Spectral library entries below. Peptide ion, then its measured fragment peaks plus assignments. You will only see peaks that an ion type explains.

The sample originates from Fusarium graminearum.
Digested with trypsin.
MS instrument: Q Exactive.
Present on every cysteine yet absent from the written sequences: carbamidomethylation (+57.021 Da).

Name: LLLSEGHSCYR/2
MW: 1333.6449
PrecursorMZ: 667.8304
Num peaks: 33
102.056 69 immonium E
110.072 124 immonium H
112.088 35 immonium R-NH3
136.076 57 immonium Y
173.128 76 internal-LS-CO
175.120 157 y1
199.181 995 a2
201.124 99 internal-LS
217.083 51 internal-SE
227.176 908 b2
314.210 39 internal-LLS
338.183 60 y2
340.260 61 b3
361.656 74 y5++
390.168 135 y6++
445.685 60 y7-H2O++
454.686 87 y7++
489.197 115 y8-H2O++
545.743 121 y9-H2O++
554.747 518 y9++
585.246 289 y4
611.288 197 y10++
658.828 47 parent-H2O++
722.304 197 y5
779.328 547 y6
890.362 39 y7-H2O
908.370 312 y7
977.387 79 y8-H2O
995.403 999 y8
1090.480 60 y9-H2O
1091.459 59 y9-NH3
1108.487 717 y9
1221.562 36 y10
Certainty: almost certain

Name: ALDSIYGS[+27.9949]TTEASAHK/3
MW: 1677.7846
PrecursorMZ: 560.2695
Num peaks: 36
129.103 118 y1-H2O
130.087 48 y1-NH3
136.076 533 immonium Y
147.113 99 y1
157.134 999 a2
173.129 356 internal-SI-CO
175.072 63 internal-DS-CO
185.129 346 b2
193.098 53 internal-YG-CO
201.124 122 internal-SI
203.067 138 internal-DS
221.093 88 internal-YG
229.119 100 internal-LD
249.162 80 internal-IY-CO
266.161 99 y2-H2O
277.156 54 internal-IY
284.173 244 y2
298.140 316 internal-LDS-H2O
300.156 128 b3
316.150 202 internal-LDS
336.119 44 internal-YGS[+27.9949]
355.210 92 y3
369.178 91 b4-H2O
387.188 94 b4
442.242 165 y4
508.740 60 y10++
513.281 231 y5
590.269 191 y11++
642.324 88 y6
743.370 165 y7
844.419 104 y8
941.437 54 y9-H2O
959.443 179 y9
1016.470 790 y10
1161.527 73 y11-H2O
1179.530 542 y11
Certainty: highly likely

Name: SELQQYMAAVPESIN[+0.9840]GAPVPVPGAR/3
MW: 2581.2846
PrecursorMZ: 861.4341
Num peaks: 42
197.129 88 internal-VP
199.108 74 internal-PE-CO
217.083 66 b2
227.103 222 internal-PE
242.150 69 internal-LQ
257.126 46 internal-QQ
274.122 31 internal-MAA
296.125 201 internal-PES-H2O
298.680 60 y6++
314.135 168 internal-PES
330.166 48 b3
370.210 36 internal-LQQ
383.204 109 y4-NH3
400.231 385 y4
427.218 42 internal-PESI
440.214 45 b4-H2O
458.223 33 b4
542.248 58 internal-PESIN[+0.9840]
568.276 33 b5-H2O
586.287 54 b5
596.353 544 y6
599.269 44 internal-PESIN[+0.9840]G
722.383 35 y15-H2O++
731.395 143 y15++
749.346 72 b6
792.476 999 y8
863.512 107 y9
880.387 35 b7
920.537 341 y10
933.415 34 b8-H2O
934.409 38 b8-NH3
951.418 64 b8
990.494 32 y20-NH3++
1005.445 59 b9-NH3
1018.542 42 y11-NH3
1022.460 143 b9
1035.561 564 y11
1103.518 36 b10-H2O
1121.533 95 b10
1148.645 77 y12
1235.674 95 y13
1461.770 144 y15
Certainty: almost certain

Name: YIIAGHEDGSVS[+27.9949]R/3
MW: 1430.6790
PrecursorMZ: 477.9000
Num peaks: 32
110.072 275 immonium H
136.076 999 immonium Y
157.134 75 internal-IA-CO
167.093 94 internal-GH-CO
175.119 67 y1
185.129 40 internal-IA
195.088 165 internal-GH
199.181 51 internal-II-CO
227.175 26 internal-II
249.160 618 a2
266.125 84 internal-AGH
267.109 32 internal-HE
277.155 95 b2
290.147 19 y2
324.131 43 internal-GHE
379.209 56 internal-IAGH
395.168 25 internal-AGHE
457.702 248 y8++
476.246 17 y4
486.214 160 y9++
512.726 34 y10-H2O++
521.733 234 y10++
533.269 201 y5
569.268 23 y11-H2O++
578.274 123 y11++
634.815 16 y12++
648.296 193 y6
759.327 26 y7-H2O
777.338 354 y7
914.397 35 y8
971.417 86 y9
1042.456 58 y10
Certainty: highly likely
Other contenders: YIIAGHEDGS[+27.9949]VSR [less likely]

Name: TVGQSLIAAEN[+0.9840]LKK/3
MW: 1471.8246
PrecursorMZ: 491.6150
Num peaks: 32
102.056 35 immonium E
115.087 29 internal-AA-CO
129.103 309 y1-H2O
130.087 44 y1-NH3
143.082 31 internal-AA
147.113 84 y1
173.129 999 a2
183.113 29 b2-H2O
186.088 181 internal-GQ
201.124 190 b2
242.187 44 internal-LK
245.076 27 internal-EN[+0.9840]
255.109 121 internal-GQS-H2O
273.119 106 internal-GQS
275.208 89 y2
316.115 54 internal-AEN[+0.9840]
368.194 86 b4-H2O
369.179 37 b4-NH3
386.203 37 b4
387.153 64 internal-AAEN[+0.9840]
388.294 79 y3
455.223 33 b5-H2O
503.321 67 y4
568.310 53 b6-H2O
586.319 30 b6
632.361 58 y5
685.388 60 y6-H2O
703.399 193 y6
774.438 404 y7
887.523 248 y8
1000.613 51 y9
1087.643 136 y10
Certainty: almost certain

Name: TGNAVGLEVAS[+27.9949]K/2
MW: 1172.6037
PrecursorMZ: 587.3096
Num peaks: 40
84.045 79 immonium E-H2O
84.082 82 immonium K-NH3
86.097 302 immonium L/I
87.056 443 immonium N
102.056 92 immonium E
129.103 139 y1-H2O
130.087 65 y1-NH3
131.082 131 a2
141.066 73 b2-H2O
143.118 100 internal-AV-CO
147.113 124 y1
158.093 126 internal-NA-CO
159.077 382 b2
171.113 177 internal-AV
172.072 89 internal-GN
186.088 150 internal-NA
187.072 53 internal-AS[+27.9949]
243.109 95 internal-GNA
243.133 45 internal-LE
244.129 68 y2-H2O
245.125 40 a3
255.109 64 b3-H2O
262.140 103 y2
273.120 667 b3
300.157 262 internal-GLE
316.163 118 a4
326.148 64 b4-H2O
327.131 52 b4-NH3
333.177 309 y3
342.180 42 internal-GNAV
344.157 477 b4
399.227 162 internal-VGLE
426.198 75 b5-NH3
432.247 266 y4
561.290 148 y5
674.372 85 y6
724.364 46 b8-H2O
731.396 999 y7
830.464 404 y8
901.497 165 y9
Certainty: highly likely